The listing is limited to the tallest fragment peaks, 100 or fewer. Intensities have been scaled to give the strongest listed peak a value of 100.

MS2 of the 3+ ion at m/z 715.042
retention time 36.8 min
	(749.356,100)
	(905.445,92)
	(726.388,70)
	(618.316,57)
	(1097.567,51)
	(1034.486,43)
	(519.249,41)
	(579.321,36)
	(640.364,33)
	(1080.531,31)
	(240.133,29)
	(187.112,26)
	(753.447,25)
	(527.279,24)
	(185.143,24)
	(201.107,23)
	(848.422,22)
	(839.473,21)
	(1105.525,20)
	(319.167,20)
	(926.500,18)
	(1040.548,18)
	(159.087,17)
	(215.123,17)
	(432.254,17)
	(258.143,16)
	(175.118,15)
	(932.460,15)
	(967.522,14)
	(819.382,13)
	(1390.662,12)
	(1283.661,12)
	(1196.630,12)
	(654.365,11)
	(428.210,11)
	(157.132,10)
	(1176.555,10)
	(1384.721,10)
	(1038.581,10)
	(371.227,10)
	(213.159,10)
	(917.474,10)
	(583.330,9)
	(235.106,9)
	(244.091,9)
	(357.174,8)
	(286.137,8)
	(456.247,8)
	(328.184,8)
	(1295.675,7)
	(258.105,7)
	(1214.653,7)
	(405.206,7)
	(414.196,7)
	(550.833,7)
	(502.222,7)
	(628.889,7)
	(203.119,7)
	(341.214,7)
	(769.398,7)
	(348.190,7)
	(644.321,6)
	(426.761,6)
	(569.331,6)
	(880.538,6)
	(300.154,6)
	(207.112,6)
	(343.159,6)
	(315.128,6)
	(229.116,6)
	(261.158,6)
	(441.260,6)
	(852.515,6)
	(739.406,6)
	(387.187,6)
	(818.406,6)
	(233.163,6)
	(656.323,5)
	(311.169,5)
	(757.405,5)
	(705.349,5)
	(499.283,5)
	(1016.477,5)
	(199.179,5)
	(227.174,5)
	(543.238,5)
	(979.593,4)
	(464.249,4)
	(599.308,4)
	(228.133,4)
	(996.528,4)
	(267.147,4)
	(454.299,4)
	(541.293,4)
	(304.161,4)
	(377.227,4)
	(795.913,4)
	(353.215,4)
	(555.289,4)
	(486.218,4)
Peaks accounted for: y1 175.118, y2 304.161, y3 405.206, y4 519.249, y5 618.316, y6 749.356, y7 848.422, y8 905.445, y9 1034.486, y10 1105.525, y11 1176.555, y13 1390.662, b3 300.154, b4 357.174, b5 428.210, b6 527.279, b7 640.364, b8 753.447, b9 852.515, b11 1038.581, b14 1295.675, y4-17 502.222, y9-18 1016.477, a2 157.132, a6 499.283, internal-LI-28 199.179, internal-VL 213.159, internal-LI 227.174, internal-GAV 228.133, internal-ADG 244.091, internal-DAA 258.105, internal-VDA 286.137, internal-ADGA 315.128, internal-IVD 328.184, internal-GAVL 341.214, internal-DGAV 343.159
Possible sequences:
1. LADGAVLIVDAAEGVMVNTER | 99%
Backbone bonds with an ion: 18 of 20
Measured neutral mass: 2142.104 Da

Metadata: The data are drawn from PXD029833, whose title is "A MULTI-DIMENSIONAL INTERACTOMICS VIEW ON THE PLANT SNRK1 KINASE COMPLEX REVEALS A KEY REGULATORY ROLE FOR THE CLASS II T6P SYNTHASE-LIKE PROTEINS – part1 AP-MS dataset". The sample was taken from Arabidopsis thaliana. Cleaved with trypsin.